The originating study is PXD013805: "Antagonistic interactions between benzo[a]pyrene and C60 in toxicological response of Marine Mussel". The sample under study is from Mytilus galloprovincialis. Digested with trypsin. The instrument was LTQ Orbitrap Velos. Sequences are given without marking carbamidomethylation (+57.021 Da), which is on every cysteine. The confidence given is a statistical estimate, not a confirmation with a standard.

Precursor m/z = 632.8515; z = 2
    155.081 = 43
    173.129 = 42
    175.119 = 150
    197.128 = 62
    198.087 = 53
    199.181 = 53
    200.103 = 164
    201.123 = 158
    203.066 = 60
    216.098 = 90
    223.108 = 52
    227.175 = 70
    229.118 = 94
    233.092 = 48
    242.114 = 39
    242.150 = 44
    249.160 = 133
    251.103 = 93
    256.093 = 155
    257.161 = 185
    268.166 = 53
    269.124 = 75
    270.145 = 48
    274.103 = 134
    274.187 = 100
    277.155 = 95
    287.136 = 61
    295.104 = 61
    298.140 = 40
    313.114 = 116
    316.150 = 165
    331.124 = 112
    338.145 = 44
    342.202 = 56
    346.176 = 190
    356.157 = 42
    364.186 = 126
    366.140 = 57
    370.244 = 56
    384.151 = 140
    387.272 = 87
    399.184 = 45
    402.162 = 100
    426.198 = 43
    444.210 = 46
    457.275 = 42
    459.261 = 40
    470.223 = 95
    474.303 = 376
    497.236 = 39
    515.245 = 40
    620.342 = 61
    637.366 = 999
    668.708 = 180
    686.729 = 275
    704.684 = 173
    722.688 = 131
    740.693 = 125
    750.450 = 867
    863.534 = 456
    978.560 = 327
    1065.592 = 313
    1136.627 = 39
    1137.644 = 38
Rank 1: AGASDLLYSLVR
Match confidence: 99%
Chemical formula: C56H93N15O18; Monoisotopic mass: 1263.6823 Da; Intensity explained: 79%; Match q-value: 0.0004; Protein match: 26S proteasome regulatory subunit N6 (MGAL_10B067305, A0A8B6CCJ8)
What each peak is: 173.13 is int(SL-CO), 175.12 is y1, 198.09 is int(GAS-H2O), 199.18 is int(LL-CO), 200.10 is b3, 201.12 is int(SL), 203.07 is int(SD), 216.10 is int(GAS), 223.11 is int(YS-CO), 227.18 is int(LL), 229.12 is int(DL), 233.09 is int(YS-H2O), 249.16 is int(LY-CO), 251.10 is int(YS), 256.09 is int(ASD-H2O), 257.16 is y2-NH3, 269.12 is b4-H2O, 274.10 is int(ASD), 274.19 is y2, 277.16 is int(LY), 287.14 is b4, 298.14 is int(SDL-H2O), 316.15 is int(SDL), 331.12 is int(GASD), 342.20 is int(DLL), 346.18 is int(LYS-H2O), 364.19 is int(LYS), 370.24 is y3-NH3, 384.15 is b5-H2O, 387.27 is y3, 402.16 is b5, 457.28 is y4-NH3, 474.30 is y4, 497.24 is b6-H2O, 515.25 is b6, 620.34 is y5-NH3, 637.37 is y5, 750.45 is y6, 863.53 is y7, 978.56 is y8, 1065.59 is y9, 1136.63 is y10